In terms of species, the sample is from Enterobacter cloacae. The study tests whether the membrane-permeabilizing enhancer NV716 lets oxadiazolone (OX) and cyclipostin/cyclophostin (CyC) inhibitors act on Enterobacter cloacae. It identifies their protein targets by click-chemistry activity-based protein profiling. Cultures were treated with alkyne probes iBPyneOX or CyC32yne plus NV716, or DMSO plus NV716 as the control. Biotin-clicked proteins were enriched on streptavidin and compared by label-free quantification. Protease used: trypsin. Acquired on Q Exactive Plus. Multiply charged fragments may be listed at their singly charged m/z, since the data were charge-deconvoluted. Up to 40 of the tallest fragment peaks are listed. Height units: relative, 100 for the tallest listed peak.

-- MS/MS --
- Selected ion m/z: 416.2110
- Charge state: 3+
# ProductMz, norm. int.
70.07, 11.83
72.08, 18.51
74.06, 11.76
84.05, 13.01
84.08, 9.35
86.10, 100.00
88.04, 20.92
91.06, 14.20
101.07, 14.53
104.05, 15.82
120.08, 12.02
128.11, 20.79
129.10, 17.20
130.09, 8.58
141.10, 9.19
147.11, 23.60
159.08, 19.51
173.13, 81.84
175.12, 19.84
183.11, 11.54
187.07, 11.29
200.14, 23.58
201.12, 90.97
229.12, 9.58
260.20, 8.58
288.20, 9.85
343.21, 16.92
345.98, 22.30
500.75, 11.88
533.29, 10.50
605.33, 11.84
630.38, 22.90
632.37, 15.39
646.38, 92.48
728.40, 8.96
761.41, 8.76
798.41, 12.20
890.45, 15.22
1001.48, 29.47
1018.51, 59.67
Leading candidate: DIQEDFRPAR (near certain)
Mass error: +0.8 ppm
Intensity explained: 53%
Bond coverage: 6 of 9
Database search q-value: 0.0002
Observed mass: 1245.611 Da
Residues whose order the peaks leave open: D1-I2, F6-R7, P8-A9
Assignments:
70.07: imm. P
84.05: imm. E-H2O
86.10: imm. L/I
88.04: a1
101.07: imm. Q
120.08: imm. F
175.12: y1
201.12: a2
229.12: b2
343.21: y3
500.75: y8-H2O++
646.38: y5
761.41: y6
890.45: y7
1018.51: y8